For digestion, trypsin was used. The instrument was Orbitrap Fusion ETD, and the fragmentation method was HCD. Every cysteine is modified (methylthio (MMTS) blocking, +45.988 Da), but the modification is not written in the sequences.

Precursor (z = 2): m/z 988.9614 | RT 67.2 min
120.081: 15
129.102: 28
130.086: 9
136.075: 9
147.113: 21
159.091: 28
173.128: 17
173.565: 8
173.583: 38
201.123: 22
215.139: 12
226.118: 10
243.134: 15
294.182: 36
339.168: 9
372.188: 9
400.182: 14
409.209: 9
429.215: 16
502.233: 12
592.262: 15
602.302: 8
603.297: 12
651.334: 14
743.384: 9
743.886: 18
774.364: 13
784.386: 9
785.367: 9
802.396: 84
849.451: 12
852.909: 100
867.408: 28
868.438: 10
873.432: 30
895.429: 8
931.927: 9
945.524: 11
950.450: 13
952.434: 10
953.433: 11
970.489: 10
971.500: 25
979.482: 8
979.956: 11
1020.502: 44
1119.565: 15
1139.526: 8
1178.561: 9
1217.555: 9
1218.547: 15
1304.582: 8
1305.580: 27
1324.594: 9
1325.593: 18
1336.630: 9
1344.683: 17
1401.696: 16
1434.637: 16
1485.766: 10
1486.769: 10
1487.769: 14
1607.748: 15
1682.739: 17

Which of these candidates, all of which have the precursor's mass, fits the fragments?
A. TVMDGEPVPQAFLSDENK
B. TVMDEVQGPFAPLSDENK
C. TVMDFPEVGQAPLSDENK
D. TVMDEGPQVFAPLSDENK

Pick D, TVMDEGPQVFAPLSDENK. b and y ion matches: 4 for A, 7 for B, 5 for C and 9 for D.

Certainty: 0.99
Fragment matches: 802.396 (y7+), 1020.502 (y9+), 873.432 (y8+), 129.102 (y1-H2O+), 201.123 (b2+), 147.113 (y1+), 1344.683 (y12+), 173.128 (a2+), 1401.696 (y13+), 1119.565 (y10+), 592.262 (y5+), 120.081 (imm F), 502.233 (y9-NH3++), 979.956 (prec-H2O++), 785.367 (y7-NH3+), 130.086 (y1-NH3+), 372.188 (y3-H2O+), 784.386 (y7-H2O+)